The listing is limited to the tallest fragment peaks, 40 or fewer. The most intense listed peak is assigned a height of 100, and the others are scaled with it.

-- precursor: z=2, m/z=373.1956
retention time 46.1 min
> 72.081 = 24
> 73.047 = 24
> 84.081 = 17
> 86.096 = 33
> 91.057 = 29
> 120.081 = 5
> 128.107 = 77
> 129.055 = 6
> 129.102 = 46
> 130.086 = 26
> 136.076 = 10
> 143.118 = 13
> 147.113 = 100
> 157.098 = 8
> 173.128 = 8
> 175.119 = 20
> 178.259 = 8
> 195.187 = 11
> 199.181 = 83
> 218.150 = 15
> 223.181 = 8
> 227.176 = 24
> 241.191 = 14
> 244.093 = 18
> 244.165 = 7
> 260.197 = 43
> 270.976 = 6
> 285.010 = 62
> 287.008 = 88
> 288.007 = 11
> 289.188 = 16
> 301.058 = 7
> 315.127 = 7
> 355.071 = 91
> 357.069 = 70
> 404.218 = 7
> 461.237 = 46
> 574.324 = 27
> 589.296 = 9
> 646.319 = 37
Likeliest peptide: VGGIEDR (leaning, 80%)
Fragment matches: 129.102 a2+ | 646.319 y6+ | 86.096 immonium L/I | 72.081 immonium V | 175.119 y1+ | 589.296 y5+ | 157.098 b2+

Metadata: Yeast (Saccharomyces cerevisiae) strains expressing HA-tagged Tom40 or a Tom40-18 variant were compared with a pdr5-deletion strain carrying the empty p426-ADH vector, four replicates each. The design likely probes proteins associated with the mitochondrial outer membrane translocase Tom40. Sample conditions: organism: Saccharomyces cerevisiae. Enzyme: trypsin. The fragmentation method was HCD.